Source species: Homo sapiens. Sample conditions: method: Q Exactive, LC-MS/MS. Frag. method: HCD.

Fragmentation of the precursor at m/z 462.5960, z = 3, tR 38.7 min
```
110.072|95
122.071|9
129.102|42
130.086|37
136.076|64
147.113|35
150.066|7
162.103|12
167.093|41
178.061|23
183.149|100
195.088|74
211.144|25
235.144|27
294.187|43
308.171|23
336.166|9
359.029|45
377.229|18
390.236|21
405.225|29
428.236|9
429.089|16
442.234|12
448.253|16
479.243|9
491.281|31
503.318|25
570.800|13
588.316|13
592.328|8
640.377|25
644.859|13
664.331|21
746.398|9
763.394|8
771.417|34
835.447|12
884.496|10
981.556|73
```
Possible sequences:
1) PIGHPIMHLSGVK, probability 99%
PTMs: none | Chemical formula: C63H104N18O15S | Theoretical neutral mass: 1384.7649 Da | Share of listed intensity explained: 72% | From protein: Aldehyde oxidase (AOX1, Q06278) | Location: 579-591 | Taxon: Homo sapiens | Neutral mass: 1384.766 Da | Order not fixed by the main ion series: G3-H4, S10-G11
Fragment matches:
110.072  imm. H
129.102  y1-H2O
130.086  y1-NH3
147.113  y1
167.093  int. GH-CO
183.149  a2
195.088  int. GH
211.144  b2
308.171  int. IGH
377.229  a4
390.236  y4
405.225  b4
442.234  b8 2+
479.243  int. HPIM
491.281  y9 2+
503.318  y5
570.800  b11 2+
588.316  y11 2+
592.328  int. PIMHL
640.377  y6
644.859  y12 2+
746.398  b7
771.417  y7
884.496  y8
981.556  y9